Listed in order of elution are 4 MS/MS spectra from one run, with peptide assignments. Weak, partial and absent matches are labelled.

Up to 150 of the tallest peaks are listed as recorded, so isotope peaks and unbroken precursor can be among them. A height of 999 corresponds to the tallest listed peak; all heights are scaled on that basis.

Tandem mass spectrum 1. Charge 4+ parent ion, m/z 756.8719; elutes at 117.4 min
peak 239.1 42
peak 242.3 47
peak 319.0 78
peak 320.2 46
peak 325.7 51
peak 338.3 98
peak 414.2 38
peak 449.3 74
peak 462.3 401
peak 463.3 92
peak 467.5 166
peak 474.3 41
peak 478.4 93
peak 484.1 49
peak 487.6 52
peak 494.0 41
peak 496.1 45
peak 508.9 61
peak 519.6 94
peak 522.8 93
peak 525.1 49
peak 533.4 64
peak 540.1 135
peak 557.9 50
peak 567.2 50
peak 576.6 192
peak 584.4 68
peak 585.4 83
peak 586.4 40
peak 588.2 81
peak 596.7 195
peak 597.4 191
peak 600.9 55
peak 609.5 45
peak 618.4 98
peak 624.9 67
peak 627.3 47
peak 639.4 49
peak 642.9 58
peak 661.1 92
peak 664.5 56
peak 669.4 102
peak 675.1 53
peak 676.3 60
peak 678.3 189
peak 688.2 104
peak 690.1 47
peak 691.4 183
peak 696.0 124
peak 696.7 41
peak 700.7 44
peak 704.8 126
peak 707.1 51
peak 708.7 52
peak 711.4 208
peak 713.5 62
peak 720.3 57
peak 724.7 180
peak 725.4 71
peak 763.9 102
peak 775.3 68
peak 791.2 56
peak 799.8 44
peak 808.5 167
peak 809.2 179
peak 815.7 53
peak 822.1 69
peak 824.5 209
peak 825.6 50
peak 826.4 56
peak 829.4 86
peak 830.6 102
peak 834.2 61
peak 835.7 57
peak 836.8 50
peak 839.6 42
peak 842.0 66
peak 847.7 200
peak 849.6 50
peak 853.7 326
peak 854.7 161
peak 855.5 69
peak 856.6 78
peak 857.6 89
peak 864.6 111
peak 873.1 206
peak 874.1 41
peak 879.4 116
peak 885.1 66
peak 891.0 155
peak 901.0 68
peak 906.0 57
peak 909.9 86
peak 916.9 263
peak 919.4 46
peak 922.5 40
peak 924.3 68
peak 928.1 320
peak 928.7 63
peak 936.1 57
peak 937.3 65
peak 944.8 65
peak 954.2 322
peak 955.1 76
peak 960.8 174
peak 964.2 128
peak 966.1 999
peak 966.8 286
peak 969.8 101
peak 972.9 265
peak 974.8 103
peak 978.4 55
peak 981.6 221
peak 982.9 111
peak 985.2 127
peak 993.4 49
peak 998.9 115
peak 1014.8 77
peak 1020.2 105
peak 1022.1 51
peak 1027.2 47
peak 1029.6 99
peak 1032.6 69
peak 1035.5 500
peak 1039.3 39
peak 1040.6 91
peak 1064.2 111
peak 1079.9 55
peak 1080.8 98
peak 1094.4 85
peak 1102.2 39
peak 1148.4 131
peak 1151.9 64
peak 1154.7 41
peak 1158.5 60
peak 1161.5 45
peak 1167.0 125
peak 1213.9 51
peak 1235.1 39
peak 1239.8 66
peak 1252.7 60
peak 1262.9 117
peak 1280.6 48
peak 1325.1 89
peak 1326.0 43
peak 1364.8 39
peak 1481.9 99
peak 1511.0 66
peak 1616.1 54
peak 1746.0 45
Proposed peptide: KLLEAHEEQNSEAYTEAVKEFDSISR via the M+1 peak - 80%; else KLLEAHEEQN[Deamidated]SEAYTEAVKEFDSISR - 5%
Annotated peaks for the leading candidate:
  966.1 y25^3
  462.3 y4
  853.7 y7
  928.1 b16-H2O^2
  972.9 b17^2
  916.9 y16^2
  981.6 y8
  847.7 y22^3
  724.7 y6 or b19^3
  808.5 y14^2
  467.5 b4-NH3
  854.7 y7 M+1
  540.1 b9^2
  338.3 b3-NH3
  1080.8 y9
  463.3 y4 M+1
  1325.1 b23^2
  822.1 b14^2
  937.3 b16^2
  1151.9 y10
  242.3 b2
  1102.2 y19^2

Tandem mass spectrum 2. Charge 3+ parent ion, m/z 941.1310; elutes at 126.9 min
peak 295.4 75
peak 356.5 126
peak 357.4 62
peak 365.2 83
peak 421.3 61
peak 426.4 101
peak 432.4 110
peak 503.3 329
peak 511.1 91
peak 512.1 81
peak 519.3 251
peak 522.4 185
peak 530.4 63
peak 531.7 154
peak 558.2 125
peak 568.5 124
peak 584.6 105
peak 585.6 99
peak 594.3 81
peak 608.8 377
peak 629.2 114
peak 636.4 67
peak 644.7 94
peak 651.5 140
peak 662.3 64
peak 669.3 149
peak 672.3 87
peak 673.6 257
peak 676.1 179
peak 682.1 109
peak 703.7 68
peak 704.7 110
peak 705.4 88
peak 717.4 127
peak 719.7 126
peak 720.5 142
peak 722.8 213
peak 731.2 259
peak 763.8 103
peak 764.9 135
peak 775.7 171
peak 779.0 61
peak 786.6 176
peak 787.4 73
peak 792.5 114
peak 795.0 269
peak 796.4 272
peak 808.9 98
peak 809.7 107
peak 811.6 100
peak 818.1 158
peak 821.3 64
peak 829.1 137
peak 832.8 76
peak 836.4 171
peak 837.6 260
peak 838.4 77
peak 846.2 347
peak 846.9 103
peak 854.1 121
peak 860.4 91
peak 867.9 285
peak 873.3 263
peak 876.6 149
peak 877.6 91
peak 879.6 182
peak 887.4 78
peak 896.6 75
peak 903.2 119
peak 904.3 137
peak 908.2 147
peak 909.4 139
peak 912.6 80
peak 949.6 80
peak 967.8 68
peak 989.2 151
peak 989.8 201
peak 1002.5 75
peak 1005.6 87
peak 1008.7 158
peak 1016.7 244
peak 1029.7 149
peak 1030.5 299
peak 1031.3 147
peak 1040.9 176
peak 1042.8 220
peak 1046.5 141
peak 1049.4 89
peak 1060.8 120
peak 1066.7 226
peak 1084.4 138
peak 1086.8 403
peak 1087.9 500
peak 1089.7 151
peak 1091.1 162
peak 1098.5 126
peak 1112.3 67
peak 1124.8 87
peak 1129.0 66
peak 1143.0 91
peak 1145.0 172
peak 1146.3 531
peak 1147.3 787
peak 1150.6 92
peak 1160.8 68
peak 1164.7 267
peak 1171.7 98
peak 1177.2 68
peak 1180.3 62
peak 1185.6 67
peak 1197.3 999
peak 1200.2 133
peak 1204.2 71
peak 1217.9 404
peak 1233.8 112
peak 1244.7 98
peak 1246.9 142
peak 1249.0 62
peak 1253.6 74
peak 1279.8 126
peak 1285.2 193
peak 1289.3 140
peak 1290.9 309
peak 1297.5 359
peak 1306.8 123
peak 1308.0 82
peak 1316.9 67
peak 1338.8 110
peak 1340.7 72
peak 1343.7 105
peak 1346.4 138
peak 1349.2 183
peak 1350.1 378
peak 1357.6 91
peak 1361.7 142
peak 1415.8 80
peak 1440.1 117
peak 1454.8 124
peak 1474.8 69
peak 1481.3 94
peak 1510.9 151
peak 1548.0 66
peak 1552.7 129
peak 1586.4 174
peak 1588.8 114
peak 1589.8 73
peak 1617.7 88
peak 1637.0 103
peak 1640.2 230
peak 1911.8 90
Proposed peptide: not identified

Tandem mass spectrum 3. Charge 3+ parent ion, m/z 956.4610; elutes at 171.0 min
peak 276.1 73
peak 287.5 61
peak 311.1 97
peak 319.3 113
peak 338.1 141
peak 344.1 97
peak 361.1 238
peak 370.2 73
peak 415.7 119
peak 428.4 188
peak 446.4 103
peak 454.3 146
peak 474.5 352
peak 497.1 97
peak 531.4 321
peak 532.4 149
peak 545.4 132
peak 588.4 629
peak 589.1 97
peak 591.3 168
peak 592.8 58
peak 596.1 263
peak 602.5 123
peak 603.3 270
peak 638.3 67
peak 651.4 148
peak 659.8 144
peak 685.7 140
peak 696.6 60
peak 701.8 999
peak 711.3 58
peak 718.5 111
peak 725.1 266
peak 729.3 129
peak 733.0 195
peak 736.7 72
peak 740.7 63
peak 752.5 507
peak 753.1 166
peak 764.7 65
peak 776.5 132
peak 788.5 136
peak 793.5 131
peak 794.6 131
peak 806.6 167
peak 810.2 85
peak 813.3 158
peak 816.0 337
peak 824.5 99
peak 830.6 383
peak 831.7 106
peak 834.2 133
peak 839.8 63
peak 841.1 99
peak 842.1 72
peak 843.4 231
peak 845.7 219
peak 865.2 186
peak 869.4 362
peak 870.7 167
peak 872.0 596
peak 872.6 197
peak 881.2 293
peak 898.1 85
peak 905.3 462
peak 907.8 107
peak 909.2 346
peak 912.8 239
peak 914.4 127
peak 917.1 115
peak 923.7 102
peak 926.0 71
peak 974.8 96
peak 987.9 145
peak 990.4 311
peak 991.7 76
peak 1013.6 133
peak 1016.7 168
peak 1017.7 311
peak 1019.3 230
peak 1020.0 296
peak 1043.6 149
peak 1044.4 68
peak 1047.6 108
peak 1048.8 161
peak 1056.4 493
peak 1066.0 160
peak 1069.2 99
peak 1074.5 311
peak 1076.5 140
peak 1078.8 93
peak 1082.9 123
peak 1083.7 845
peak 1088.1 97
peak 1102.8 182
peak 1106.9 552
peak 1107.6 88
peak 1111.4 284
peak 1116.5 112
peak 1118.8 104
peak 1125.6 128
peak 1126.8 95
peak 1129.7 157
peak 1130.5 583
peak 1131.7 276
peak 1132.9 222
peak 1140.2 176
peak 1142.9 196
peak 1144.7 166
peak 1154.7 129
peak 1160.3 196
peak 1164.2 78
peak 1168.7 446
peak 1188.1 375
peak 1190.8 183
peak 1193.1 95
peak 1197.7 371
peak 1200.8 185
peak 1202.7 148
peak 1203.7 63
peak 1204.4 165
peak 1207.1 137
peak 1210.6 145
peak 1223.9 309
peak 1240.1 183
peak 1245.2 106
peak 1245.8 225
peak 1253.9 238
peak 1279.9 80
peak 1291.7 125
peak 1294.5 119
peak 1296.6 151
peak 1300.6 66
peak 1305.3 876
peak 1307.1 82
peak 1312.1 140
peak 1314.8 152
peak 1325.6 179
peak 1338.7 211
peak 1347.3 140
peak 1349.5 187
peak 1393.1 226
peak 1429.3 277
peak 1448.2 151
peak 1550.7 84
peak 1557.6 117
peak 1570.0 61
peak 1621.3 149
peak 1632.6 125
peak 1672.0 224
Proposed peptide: EQPLDEEMKEAFQNAYLELGGLGER via the M+1 peak - 70%; else EQ[Deamidated]PLDEEMKEAFQNAYLELGGLGER - 10%
Annotated peaks for the leading candidate:
  701.8 y7
  1305.3 y23^2
  1083.7 b18^2
  588.4 y6
  1106.9 y10
  1168.7 b20^2
  830.6 y8
  474.5 y4
  531.4 y5
  881.2 b15^2
  1253.9 b22^2
  1019.3 b17^2
  845.7 b14^2
  1142.9 y20^2
  1140.2 b19^2
  532.4 y5 M+1
  788.5 b13^2
  1013.6 y18^2
  831.7 y8 M+1
  824.5 b7-NH3
  1300.6 b11
  287.5 y2-NH3

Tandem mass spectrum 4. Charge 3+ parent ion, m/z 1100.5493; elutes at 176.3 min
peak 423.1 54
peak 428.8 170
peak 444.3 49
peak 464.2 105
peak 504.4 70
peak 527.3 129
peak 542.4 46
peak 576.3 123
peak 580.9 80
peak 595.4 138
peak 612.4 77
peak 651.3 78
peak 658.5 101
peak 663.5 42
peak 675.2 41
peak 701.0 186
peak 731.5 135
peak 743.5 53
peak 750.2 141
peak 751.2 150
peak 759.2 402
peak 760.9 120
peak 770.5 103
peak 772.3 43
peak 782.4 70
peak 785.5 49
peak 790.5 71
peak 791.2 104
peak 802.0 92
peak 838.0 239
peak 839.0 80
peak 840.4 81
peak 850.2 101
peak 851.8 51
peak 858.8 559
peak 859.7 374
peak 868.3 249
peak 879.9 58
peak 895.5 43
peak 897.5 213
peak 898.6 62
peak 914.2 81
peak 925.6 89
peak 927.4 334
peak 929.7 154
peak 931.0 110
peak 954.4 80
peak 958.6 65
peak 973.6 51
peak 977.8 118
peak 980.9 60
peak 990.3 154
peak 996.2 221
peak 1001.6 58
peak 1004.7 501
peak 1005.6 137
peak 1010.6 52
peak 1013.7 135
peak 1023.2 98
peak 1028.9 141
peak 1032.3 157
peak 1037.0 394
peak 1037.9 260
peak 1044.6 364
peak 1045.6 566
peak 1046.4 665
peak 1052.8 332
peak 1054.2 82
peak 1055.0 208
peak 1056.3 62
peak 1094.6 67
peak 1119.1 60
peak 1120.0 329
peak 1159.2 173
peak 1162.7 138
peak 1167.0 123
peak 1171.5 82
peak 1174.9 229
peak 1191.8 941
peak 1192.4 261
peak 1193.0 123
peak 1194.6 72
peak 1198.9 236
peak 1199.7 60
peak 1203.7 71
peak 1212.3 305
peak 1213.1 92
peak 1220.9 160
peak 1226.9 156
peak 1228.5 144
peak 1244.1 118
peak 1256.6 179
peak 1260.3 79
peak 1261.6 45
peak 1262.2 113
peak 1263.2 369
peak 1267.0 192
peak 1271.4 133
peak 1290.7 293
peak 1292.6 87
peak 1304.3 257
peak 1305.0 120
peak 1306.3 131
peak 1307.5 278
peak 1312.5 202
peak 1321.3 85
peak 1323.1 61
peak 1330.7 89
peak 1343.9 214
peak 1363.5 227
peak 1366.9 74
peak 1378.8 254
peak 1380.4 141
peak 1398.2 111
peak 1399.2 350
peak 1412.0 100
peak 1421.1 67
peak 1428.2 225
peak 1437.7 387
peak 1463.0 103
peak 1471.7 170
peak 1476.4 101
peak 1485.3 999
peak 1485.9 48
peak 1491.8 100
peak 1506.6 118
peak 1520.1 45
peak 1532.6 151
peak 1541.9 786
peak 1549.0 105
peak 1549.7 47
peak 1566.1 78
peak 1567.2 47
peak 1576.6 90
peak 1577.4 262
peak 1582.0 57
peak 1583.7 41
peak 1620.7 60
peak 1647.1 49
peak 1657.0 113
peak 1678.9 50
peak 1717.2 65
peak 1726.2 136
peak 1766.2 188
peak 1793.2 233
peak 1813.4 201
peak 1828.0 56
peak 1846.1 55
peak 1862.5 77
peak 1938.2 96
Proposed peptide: EIYTHVTC[Carbamidomethyl]ATDTNN[Deamidated]IQFVFDAVTDVIIAK - 50%; else EIYTHVTC[Carbamidomethyl]ATDTNNIQ[Deamidated]FVFDAVTDVIIAK - 25%; else EIYTHVTC[Carbamidomethyl]ATDTN[Deamidated]NIQFVFDAVTDVIIAK - 15%
Annotated peaks for the leading candidate:
  1485.3 b26^2
  1191.8 y11
  1541.9 b27^2
  858.8 y8 or b15-H2O^2
  759.2 y7
  1437.7 y13
  1044.6 y10
  1290.7 y12
  868.3 b15^2
  897.5 y16^2
  1055.0 b18^2
  929.7 y9
  1228.5 y22^2
  1271.4 b22^2
  1506.6 b13
  1262.2 b22-H2O^2
  658.5 y6
  1476.4 b26-H2O^2
  840.4 y15^2 or y8-H2O
  954.4 y17^2
  743.5 b6
  1678.9 y15
  444.3 y4

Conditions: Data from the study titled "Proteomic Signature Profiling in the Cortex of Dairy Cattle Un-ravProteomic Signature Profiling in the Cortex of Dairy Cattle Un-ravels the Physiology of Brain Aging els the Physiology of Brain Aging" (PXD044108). Derived from Bos taurus. Sample details: material: brain cortex; health: healthy; treatment: adult (7-12 years). Digestion: trypsin. Acquisition: CID on LTQ Orbitrap. MS2 resolution: low (0.5 m/z tolerance).